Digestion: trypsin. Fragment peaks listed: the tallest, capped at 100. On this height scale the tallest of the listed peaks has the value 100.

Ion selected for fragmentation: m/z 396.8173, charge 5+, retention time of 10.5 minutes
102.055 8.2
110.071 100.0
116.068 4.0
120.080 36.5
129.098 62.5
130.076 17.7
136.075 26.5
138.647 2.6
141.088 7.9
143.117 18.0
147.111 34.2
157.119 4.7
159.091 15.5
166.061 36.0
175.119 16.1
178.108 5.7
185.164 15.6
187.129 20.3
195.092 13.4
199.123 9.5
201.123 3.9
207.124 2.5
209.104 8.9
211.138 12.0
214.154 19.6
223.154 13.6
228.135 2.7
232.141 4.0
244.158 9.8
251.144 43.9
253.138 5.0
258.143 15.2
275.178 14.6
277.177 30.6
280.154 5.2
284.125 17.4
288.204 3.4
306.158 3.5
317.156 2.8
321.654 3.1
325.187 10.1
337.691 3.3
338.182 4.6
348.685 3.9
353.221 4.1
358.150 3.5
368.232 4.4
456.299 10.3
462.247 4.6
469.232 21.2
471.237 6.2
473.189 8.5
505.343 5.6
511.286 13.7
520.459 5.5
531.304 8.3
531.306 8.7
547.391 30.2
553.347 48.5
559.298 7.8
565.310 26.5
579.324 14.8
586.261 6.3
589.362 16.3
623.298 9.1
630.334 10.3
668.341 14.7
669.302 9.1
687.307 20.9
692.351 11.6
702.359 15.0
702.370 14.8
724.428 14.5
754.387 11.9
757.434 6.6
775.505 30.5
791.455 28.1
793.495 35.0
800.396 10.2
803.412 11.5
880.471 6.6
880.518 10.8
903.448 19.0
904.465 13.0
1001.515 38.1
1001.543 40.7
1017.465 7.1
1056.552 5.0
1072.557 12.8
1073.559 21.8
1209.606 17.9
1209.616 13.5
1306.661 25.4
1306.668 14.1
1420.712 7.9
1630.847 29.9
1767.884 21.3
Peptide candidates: {"VIHPINPHAPTTHLNYR": "very strong, 99%"}
Mods: none | Error: +0.6 ppm | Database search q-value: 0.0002 | Neutral mass: 1979.050 Da | Specificity: one end was not made by the enzyme
Annotation:
y1 175.119
y2 338.182
y4 565.310
y5 702.370
y6 803.412
y7 904.465
y8 1001.515
y9 1072.557
y10 1209.616
y11 1306.668
y12 1420.712
y14 1630.847
a2 185.164
internal PHA 306.158
internal PIN 325.187
internal HPIN 462.247
internal PINPH 559.298
internal PINPHA 630.334
immonium H 110.071
immonium Y 136.075